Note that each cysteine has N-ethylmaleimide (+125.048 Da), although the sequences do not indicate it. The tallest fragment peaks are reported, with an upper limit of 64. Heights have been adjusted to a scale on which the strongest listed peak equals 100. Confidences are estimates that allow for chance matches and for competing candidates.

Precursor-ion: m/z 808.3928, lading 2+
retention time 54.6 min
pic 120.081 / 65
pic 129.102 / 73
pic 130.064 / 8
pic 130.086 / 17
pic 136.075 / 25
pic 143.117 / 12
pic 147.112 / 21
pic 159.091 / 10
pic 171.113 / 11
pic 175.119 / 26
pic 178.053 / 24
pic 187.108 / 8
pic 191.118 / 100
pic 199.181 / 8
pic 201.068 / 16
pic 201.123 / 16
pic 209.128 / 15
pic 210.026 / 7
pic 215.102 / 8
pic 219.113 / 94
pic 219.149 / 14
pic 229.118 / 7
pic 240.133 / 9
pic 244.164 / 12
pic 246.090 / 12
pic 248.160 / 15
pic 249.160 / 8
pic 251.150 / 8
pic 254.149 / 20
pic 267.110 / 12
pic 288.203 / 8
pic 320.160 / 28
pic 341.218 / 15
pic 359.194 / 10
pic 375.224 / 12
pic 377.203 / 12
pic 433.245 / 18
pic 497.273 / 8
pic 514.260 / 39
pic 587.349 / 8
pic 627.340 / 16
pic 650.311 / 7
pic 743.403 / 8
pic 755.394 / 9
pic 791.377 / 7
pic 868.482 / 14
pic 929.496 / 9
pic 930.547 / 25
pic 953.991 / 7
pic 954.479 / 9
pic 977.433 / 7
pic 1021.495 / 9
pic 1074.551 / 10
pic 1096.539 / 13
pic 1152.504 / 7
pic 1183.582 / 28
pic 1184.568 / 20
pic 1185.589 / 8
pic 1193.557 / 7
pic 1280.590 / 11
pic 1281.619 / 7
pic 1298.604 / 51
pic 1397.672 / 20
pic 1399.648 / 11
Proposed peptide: AFVDSCLQLHETK, secure
Modified residues: only the fixed ones
Chemical formula: C71H110N18O23S
Monoisotopic mass: 1614.7712 Da
Error: -0.1 ppm
Explained intensity: 55%
From protein: Long-chain specific acyl-CoA dehydrogenase, mitochondrial (Acadl, P15650)
Taxon: Rattus norvegicus
Peak labels:
mz,ion
120.081,imm(F)
129.102,y1-H2O
130.086,y1-NH3
147.112,y1
187.108,int VD-CO
191.118,a2
215.102,int VD
219.113,b2
248.160,y2
251.150,int LH
267.110,int HE
359.194,y3-H2O
377.203,y3
514.260,y4
627.340,y5
755.394,y6
868.482,y7
1096.539,y8
1183.582,y9
1280.590,y10-H2O
1298.604,y10
1397.672,y11

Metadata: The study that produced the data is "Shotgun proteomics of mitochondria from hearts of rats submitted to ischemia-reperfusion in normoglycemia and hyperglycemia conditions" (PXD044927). Sample from Rattus norvegicus. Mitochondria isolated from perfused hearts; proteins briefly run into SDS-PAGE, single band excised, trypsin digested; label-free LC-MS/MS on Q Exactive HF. Sample conditions: material: cardiac mitochondria; treatment: ex vivo ischemia-reperfusion; medium: hyperglycemic Krebs-Henseleit buffer. Protease: trypsin. Spectra from Q Exactive HF.